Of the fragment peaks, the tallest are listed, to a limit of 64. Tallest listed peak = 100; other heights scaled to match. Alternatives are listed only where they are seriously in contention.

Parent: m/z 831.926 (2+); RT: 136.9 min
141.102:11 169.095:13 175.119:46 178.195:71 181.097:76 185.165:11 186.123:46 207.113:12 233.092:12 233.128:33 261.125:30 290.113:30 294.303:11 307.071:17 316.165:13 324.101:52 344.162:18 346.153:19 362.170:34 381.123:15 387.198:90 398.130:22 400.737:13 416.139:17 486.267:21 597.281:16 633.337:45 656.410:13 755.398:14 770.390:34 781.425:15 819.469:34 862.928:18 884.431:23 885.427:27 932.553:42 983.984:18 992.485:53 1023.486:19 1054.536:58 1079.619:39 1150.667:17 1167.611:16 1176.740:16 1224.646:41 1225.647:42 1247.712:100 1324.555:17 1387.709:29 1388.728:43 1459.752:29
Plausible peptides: {"QDGDPAFLYLLSAPR": 0.99}
PTMs: none; Formula: C76H115N19O23; Theoretical neutral mass: 1661.8413 Da; Share of listed intensity explained: 22%; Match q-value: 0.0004; Protein: Sharpin (SHARPIN, Q9H0F6)
Peaks accounted for: y11+ 1247.71, y1+ 175.12, y8+ 932.55, y9+ 1079.62, y7+ 819.47, b4-H2O+ 398.13, y10+ 1150.67, b4+ 416.14, y6+ 656.41, int(PAF) 316.17
Likely interfering peptide: YC[Carbamidomethyl]GKPYTYAYGLGLNHFVPDR (3+, m/z 831.07): b2+ 324.10, b3+ 381.12, y3+ 387.20, y4+ 486.27, y5+ 633.34, y6+ 770.39, y7+ 884.43, y9+ 1054.54, y11+ 1224.65, b11+ 1324.56, y12+ 1387.71

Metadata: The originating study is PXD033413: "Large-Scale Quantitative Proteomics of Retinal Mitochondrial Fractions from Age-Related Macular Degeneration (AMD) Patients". Species of origin: Homo sapiens. The sample: material: retinal pigment epithelium, organelle-enriched fraction; clinical group: no AMD (Minnesota Grading System stage 1). Protease used: trypsin. The instrument used was Orbitrap Fusion Lumos.